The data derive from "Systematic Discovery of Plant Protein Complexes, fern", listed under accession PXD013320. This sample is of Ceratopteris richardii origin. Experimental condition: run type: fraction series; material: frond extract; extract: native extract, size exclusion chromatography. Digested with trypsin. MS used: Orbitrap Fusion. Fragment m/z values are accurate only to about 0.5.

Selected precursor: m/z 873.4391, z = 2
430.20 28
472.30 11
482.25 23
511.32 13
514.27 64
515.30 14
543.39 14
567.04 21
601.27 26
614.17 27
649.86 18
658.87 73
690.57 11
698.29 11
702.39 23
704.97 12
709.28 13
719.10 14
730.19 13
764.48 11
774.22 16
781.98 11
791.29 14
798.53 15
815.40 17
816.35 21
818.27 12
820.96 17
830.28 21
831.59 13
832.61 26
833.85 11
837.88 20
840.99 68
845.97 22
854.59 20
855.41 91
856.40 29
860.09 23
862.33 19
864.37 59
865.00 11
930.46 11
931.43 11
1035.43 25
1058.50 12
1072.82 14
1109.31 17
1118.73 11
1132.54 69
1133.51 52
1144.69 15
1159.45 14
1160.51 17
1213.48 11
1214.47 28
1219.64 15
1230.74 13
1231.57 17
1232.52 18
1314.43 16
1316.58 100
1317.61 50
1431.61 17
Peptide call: ISNDPSPGYNIEQIAK, probability 90%
Mods: none; Calculated monoisotopic mass: 1744.8632 Da; Precursor mass error: +0.3 ppm; Bond coverage: 6 of 15; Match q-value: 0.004; Taxon: Ceratopteris richardii; Neutral mass: 1744.864 Da
Fragment matches:
| m/z | ion |
|---|---|
| 1316.58 | y12 |
| 658.87 | y12^2 |
| 1132.54 | y10 |
| 864.37 | parent-H2O^2 |
| 1133.51 | y10 iso1 |
| 1317.61 | y12 iso1 |
| 430.20 | b4 |
| 614.17 | b6 |
| 1035.43 | y9 |
| 1431.61 | y13 |
| 815.40 | y7 |
| 1219.64 | y11 |
| 931.43 | b9 |